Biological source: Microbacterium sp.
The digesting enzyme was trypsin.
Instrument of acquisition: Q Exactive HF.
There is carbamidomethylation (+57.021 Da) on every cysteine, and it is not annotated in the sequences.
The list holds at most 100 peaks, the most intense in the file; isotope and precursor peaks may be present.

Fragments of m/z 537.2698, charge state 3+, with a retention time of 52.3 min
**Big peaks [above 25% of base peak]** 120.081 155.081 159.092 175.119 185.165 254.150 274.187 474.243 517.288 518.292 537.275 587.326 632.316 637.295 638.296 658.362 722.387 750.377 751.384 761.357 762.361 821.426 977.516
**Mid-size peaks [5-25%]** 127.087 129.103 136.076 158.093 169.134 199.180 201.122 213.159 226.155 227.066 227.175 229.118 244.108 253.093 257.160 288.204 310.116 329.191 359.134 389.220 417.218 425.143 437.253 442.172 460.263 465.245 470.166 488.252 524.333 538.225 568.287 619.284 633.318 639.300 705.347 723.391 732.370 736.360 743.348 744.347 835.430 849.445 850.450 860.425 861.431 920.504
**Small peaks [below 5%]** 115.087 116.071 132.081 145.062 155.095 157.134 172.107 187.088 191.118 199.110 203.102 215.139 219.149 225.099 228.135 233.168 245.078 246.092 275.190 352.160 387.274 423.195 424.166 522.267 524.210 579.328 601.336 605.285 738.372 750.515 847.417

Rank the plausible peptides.
IVDHGDIVEDGWVR 0.99

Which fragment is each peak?
158.093: y1-NH3; 159.092: immonium W; 175.119: y1; 185.165: a2; 201.122: DI-CO internal; 213.159: b2; 225.099: DH-CO internal; 227.066: ED-H2O internal; 229.118: DI internal; 244.108: GW internal; 245.078: ED internal; 253.093: DH internal; 257.160: y2-NH3; 274.187: y2; 275.190: y2 isotope; 310.116: DHG internal; 352.160: VDH internal; 359.134: DGW internal; 425.143: DHGD internal; 437.253: a4; 460.263: y3; 465.245: b4; 517.288: y4; 518.292: y4 isotope; 522.267: b5; 619.284: b6-H2O; 632.316: y5; 633.318: y5 isotope; 637.295: b6; 638.296: b6 isotope; 639.300: b6 2nd isotope; 722.387: a7; 723.391: a7 isotope; 732.370: b7-H2O; 743.348: y6-H2O; 744.347: y6-H2O isotope; 750.377: b7; 751.384: b7 isotope; 761.357: y6; 762.361: y6 isotope; 849.445: b8; 850.450: b8 isotope; 860.425: y7; 861.431: y7 isotope

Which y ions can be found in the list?
y1, y2, y3, y4, y5, y6 and y7.

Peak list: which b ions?
b2, b4, b5, b6, b7 and b8.